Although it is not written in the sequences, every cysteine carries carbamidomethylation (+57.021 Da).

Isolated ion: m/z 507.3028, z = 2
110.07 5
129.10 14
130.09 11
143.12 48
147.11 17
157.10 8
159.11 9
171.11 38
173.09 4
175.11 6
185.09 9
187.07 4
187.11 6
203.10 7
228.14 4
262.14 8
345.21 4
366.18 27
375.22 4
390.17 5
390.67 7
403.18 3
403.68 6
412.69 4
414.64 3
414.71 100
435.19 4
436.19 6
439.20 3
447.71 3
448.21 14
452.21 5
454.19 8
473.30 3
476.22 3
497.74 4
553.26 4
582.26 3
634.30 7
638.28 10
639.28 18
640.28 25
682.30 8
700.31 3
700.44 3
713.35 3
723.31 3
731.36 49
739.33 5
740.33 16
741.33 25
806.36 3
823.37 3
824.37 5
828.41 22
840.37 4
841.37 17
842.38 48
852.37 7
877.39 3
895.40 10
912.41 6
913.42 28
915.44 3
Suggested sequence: EALNIKPTK 0.90
Modifications: none; Elemental formula: C45H80N12O14; Explained intensity: 7%; Cleavages seen: 4 of 8; Precursor neutral mass: 1012.591 Da; Order not fixed by the main ion series: E1-L3, N4-I5, P7-T8
Fragment assignments: 129.10 is y1-H2O; 130.09 is y1-NH3; 147.11 is y1; 173.09 is a2; 345.21 is y3; 473.30 is y4; 700.44 is y6
Likely interfering peptide: VSPPGSDVEK, charge 2, m/z 507.76; its peaks: 187.11 is b2; 375.22 is y3; 634.30 is y6; 731.36 is y7; 828.41 is y8

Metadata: The proteins were cleaved with trypsin. Fragmentation was carried out by HCD.